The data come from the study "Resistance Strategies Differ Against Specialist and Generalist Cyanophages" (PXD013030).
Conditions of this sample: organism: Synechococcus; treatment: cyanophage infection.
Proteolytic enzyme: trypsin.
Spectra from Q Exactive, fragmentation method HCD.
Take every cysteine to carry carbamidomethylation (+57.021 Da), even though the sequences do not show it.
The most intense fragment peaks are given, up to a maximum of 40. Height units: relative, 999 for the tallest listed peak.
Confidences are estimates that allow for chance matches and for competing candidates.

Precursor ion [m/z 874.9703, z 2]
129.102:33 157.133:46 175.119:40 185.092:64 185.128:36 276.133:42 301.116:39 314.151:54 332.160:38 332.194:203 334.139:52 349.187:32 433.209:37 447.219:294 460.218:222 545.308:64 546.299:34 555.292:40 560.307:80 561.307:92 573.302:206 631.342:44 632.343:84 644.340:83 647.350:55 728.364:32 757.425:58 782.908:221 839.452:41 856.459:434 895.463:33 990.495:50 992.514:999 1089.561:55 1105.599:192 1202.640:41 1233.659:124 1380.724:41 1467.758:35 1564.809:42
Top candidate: ALPSFQLPTFSSGQLR 99%
PTMs: none
Calculated mass: 1747.9257 Da
Matched intensity: 61%
Bonds covered: 10 of 15
Observed mass: 1747.926 Da
Order not fixed by the main ion series: T9-F10, S11-L15
Assignments: 157.133 a2 | 175.119 y1 | 185.092 internal PS | 185.128 b2 | 276.133 internal FQ | 314.151 internal PSF-H2O | 332.160 internal PSF | 433.209 internal PTFS | 460.218 internal PSFQ | 573.302 internal PSFQL | 644.340 b6 | 647.350 y6 | 757.425 b7 | 782.908 y14++ | 839.452 y15++ | 895.463 y8 | 992.514 y9 | 1105.599 y10 | 1233.659 y11 | 1380.724 y12 | 1467.758 y13 | 1564.809 y14